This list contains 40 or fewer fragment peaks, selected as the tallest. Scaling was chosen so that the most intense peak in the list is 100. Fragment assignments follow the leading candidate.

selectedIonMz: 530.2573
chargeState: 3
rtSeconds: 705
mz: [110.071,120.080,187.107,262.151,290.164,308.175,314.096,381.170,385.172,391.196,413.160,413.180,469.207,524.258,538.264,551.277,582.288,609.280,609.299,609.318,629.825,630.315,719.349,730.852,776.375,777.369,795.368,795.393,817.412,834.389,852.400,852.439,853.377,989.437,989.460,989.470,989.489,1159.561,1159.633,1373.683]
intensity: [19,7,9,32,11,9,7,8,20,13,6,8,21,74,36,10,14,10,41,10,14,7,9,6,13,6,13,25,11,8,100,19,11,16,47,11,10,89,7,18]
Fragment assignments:
262.151  y2 +SR
391.196  y3 +E
538.264  y4 +F
609.299  y5 +A
795.368  y6 +W
852.400  y7 +G
989.460  y8 +H
1159.561  y10 +GI
629.825  y11(2+) +V
730.852  y13(2+) +SD
777.369  y6-18
834.389  y7-18
314.096  b3-17
413.160  b4-17
469.207  b5-18
582.288  b6-18
719.349  b7-18
776.375  b8-18
524.258  precursor-18(3+)
308.175  int(GIH)
381.170  int(HGW)
110.071  Imm-H
120.080  Imm-F
Proposed peptide: QSDVGIHGWAFESR
Reliability: 99%
Modified residues: none
Mass error: +4.4 ppm
Matched intensity: 74%
Bonds covered: 10 of 13
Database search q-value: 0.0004
Protein match: Propionyl-CoA carboxylase alpha chain, mitochondrial (A0A0K0ER14)
Position in protein: 379-392
Observed mass: 1587.750 Da

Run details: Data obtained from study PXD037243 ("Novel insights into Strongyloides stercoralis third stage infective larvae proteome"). The specimen is from Strongyloides stercoralis. Sample conditions: material: infective third-stage larvae (iL3); time: 3 days agar plate culture; extract: RapiGest SF in TEAB lysate, tryptic digest. The proteins had been digested by trypsin. Data were collected on TripleTOF 5600.